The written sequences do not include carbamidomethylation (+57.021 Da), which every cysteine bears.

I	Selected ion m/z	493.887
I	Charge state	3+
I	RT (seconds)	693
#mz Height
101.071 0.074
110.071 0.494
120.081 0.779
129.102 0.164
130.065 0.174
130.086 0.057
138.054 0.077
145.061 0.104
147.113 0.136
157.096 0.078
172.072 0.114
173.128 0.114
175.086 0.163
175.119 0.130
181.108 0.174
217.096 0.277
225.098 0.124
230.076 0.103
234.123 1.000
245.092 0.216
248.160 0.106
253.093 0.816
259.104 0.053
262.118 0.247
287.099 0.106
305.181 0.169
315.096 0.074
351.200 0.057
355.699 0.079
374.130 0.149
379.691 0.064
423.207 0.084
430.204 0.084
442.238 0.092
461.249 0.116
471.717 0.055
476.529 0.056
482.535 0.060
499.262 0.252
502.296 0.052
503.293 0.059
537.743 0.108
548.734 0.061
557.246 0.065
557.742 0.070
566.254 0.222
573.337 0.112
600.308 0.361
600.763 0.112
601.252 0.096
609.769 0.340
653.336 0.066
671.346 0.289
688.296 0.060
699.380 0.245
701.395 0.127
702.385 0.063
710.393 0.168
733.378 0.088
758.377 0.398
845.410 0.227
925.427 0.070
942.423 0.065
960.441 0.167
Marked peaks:
- 147.113: y1 +K
- 248.160: y2 +T
- 305.181: y3 +G
- 442.238: y4 +H
- 499.262: y5 +G
- 600.308: y6 +T
- 671.346: y7 +A
- 758.377: y8 +S
- 379.691: y8++
- 845.410: y9 +S
- 423.207: y9++
- 960.441: y10 +D
- 537.743: y11++ +N
- 566.254: y12++ +G
- 609.769: y13++ +S
- 262.118: b2 +NF
- 129.102: y1-H2O
- 130.086: y1-NH3
- 653.336: y7-H2O
- 942.423: y10-H2O
- 471.717: y10-H2O++
- 557.246: y12-H2O++
- 557.742: y12-NH3++
- 600.763: y13-H2O++
- 601.252: y13-NH3++
- 245.092: b2-NH3
- 234.123: a2
- 145.061: internal SG
- 172.072: internal GN
- 230.076: internal ND
- 259.104: internal SGN
- 287.099: internal GND
- 374.130: internal SGND
- 110.071: Imm-H
- 120.081: Imm-F
Top candidate: NFSGNDSSATGHGTK, 0.99
Calculated mass: 1478.6386 Da
Matched intensity: 65%
Bonds covered: 13 of 14
Protein: Uncharacterized protein (AXG93_4875s1300, A0A176WMN6)
Species: Marchantia polymorpha
Measured neutral mass: 1478.639 Da
Order not shown by the fragments: N1-F2

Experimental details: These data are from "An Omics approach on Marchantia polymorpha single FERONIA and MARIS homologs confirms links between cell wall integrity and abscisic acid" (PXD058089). Organism of origin: Marchantia polymorpha. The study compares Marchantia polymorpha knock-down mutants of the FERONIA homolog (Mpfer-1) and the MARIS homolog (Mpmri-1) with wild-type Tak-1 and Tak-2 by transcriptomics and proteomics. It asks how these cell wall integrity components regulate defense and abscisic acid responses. Sample details: run type: fraction series; material: thallus with rhizoids; pooled conditions: Tak-1, Tak-2, Mpfer-1, Mpmri-1; extract: strong cation exchange fractionation; fraction: SCX fraction 7. The enzyme used for digestion was trypsin. Instrument: Q Exactive Plus (fragmentation by HCD).